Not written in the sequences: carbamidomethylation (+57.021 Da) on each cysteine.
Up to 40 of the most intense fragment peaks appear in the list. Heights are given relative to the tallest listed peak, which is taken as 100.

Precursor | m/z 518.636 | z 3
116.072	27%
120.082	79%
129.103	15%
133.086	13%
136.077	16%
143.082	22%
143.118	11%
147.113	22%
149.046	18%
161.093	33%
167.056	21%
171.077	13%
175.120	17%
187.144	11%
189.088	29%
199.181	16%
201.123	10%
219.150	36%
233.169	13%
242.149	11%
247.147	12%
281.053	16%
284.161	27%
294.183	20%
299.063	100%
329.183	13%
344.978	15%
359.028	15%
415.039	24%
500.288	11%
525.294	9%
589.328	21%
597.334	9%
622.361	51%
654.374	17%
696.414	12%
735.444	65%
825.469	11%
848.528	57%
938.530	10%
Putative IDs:
* VFLQQLEVFM[+15.9949]K[+28.0313]K 85%
* none of these 15%
Modified residues: oxidation on M10 and dimethylation on K11 | Chemical formula: C74H120N16O18S | Monoisotopic mass: 1552.8687 Da | Bond coverage: 6 of 11 | Species: Homo sapiens | Observed mass: 1552.886 Da
Annotated peaks: 147.113 -> y1; 597.334 -> y4; 696.414 -> y5; 825.469 -> y6; 938.530 -> y7; 654.374 -> y10^2; 247.147 -> b2; 129.103 -> y1-18; 525.294 -> y8-17^2; 589.328 -> y9-17^2; 219.150 -> a2; 120.082 -> immonium F

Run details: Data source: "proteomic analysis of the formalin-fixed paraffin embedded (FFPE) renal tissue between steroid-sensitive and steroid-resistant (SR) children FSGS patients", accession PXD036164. Sample from Homo sapiens. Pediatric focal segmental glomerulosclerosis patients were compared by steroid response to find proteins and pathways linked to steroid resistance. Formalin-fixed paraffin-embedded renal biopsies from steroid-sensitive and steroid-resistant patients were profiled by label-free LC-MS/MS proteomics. Sample details: material: kidney biopsy, formalin-fixed paraffin-embedded; clinical group: focal segmental glomerulosclerosis (children). Digestion of the proteins employed trypsin. Spectra from Q Exactive HF, fragmentation method HCD.